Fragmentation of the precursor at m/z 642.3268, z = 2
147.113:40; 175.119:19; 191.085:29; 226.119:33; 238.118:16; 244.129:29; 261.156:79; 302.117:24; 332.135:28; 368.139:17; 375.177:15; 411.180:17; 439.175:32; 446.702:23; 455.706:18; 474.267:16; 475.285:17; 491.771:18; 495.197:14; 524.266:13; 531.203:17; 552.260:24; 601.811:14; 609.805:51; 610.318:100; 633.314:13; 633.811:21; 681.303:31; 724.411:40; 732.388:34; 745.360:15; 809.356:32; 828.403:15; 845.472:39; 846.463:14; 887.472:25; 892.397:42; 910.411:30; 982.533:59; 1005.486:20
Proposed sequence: (+26.02)-M(+15.99)QHLEQTLNK [likely, 80%]
Annotated peaks: 147.113 (y1+); 238.118 (b2-CH4SO+); 244.129 (y2-NH3+); 261.156 (y2+); 302.117 (b2+); 375.177 (b3-CH4SO+); 411.180 (a3+); 439.175 (b3+); 446.702 (b7-H2O++); 455.706 (b7++); 475.285 (y4+); 491.771 (y8++); 524.266 (a4+); 552.260 (b4+); 633.314 (prec-H2O++); 633.811 (prec-NH3++); 681.303 (b5+); 732.388 (y6+); 745.360 (b6-CH4SO+); 809.356 (b6+); 845.472 (y7+); 892.397 (b7-H2O+); 910.411 (b7+); 982.533 (y8+); 1005.486 (b8-H2O+)

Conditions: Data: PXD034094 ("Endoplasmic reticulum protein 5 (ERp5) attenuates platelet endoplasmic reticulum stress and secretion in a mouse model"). The biological source of the sample is Mus musculus. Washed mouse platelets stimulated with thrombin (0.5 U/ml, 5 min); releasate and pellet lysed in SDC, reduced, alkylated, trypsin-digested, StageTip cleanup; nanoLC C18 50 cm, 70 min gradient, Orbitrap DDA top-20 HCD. The sample: genotype: wild type; material: platelet releasate; treatment: thrombin 0.5 U/ml; time: 5 min; sex: male. Enzymatic digestion was performed using trypsin. Fragment spectra were generated by HCD and measured on Q Exactive HF.